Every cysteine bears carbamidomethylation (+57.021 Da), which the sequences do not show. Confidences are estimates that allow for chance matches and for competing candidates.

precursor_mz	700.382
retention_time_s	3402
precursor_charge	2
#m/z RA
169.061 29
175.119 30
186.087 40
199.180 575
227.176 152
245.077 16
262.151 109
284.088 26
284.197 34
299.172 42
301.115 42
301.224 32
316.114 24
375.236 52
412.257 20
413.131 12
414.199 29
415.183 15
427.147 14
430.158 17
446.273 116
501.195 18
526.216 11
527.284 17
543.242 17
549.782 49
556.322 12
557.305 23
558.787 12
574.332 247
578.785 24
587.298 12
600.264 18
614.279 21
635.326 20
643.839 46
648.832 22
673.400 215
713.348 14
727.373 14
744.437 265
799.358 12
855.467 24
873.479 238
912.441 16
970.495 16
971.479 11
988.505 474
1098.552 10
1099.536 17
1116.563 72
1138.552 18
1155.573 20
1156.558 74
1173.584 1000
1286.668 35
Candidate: IIGQDEAVQAISR (near certain)
Modifications: none
Cleavages seen: 12 of 12
Residues the ladder does not order: none
Peak labels: y11 at 1173.584; a2 at 199.180; y9 at 988.505; y7 at 744.437; y5 at 574.332; y8 at 873.479; y6 at 673.400; b2 at 227.176; y4 at 446.273; y2 at 262.151; y11-NH3 at 1156.558; y10 at 1116.563; y3 at 375.236; y10-H2O++ at 549.782; y12++ at 643.839; IGQ internal at 299.172; GQD internal at 301.115; GQ internal at 186.087; y12 at 1286.668; b3 at 284.197; y1 at 175.119; IGQD internal at 414.199; DEA internal at 316.114; y11-NH3++ at 578.785; y8-H2O at 855.467; y5-NH3 at 557.305; b4 at 412.257; y11-H2O at 1155.573; y12-NH3++ at 635.326; b5 at 527.284; y10-NH3 at 1099.536; GQDE internal at 430.158; y9-H2O at 970.495; DE internal at 245.077; DEAV internal at 415.183; y5-H2O at 556.322; y10++ at 558.787; y11++ at 587.298; y9-NH3 at 971.479; y10-H2O at 1098.552

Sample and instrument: Source species: Lathyrus oleraceus. Sample details: material: chloroplast membrane fraction; extract: sucrose gradient membrane fraction, in-gel tryptic digest. The protease here was trypsin. Mass spectrometer used: Orbitrap Eclipse.